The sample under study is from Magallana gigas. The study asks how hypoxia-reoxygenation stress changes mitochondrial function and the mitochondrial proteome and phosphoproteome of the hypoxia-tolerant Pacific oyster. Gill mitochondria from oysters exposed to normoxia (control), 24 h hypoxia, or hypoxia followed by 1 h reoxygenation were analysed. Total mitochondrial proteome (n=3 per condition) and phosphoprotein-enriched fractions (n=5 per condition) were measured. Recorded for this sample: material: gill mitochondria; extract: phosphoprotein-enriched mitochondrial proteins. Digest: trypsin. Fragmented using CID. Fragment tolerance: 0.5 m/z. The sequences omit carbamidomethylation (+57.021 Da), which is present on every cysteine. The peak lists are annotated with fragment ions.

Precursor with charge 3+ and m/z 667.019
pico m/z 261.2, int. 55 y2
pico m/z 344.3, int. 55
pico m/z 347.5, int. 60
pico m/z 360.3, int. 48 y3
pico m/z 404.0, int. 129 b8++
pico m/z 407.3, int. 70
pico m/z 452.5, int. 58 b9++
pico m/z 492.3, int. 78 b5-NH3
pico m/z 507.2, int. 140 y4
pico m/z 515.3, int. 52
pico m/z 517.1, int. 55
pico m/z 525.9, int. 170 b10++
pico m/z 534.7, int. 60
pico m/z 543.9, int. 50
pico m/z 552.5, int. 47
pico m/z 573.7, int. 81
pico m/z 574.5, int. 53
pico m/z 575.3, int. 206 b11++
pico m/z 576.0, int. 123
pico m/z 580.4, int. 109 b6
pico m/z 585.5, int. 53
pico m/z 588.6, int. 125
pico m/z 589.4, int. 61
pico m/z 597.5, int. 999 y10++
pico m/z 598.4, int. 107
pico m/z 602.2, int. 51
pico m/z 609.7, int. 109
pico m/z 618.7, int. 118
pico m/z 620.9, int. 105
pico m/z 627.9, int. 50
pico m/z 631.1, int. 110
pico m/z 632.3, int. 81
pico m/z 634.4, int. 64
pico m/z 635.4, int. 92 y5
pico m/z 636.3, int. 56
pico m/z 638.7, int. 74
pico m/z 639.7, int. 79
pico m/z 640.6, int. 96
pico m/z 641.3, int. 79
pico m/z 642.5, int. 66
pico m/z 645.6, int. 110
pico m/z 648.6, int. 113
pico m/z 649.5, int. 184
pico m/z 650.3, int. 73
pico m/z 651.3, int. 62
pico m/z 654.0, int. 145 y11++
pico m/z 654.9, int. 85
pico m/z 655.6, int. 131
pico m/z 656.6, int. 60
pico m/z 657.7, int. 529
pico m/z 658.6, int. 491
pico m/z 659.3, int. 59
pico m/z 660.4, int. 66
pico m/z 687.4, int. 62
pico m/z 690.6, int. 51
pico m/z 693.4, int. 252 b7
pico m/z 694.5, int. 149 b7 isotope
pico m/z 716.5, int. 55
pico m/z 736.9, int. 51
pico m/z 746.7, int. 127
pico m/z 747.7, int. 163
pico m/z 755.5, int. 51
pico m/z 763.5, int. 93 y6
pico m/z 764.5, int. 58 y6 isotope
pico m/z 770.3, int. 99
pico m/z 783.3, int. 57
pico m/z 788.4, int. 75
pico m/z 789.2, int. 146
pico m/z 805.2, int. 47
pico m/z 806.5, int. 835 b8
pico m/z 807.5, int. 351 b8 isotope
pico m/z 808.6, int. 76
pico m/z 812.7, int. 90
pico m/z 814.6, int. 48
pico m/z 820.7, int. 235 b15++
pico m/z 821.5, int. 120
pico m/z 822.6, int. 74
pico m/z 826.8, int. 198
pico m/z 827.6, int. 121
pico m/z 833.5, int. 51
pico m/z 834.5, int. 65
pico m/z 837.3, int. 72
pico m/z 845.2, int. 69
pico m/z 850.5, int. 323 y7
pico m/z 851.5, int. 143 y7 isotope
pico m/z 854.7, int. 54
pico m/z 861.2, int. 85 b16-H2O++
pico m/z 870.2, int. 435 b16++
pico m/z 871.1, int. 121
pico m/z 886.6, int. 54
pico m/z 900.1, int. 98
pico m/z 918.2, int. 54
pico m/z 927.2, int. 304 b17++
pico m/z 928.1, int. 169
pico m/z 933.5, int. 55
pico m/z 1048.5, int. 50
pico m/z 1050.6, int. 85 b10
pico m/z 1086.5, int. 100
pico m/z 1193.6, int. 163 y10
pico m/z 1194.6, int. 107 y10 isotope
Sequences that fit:
  HGLSNALLPFVSQQM[+15.9949]VNK (0.99)
Modifications: oxidation on M15
Elemental formula: C88H143N25O26S
Matched intensity: 46%
Backbone bonds with an ion: 12 of 17
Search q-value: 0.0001
Observed mass: 1998.035 Da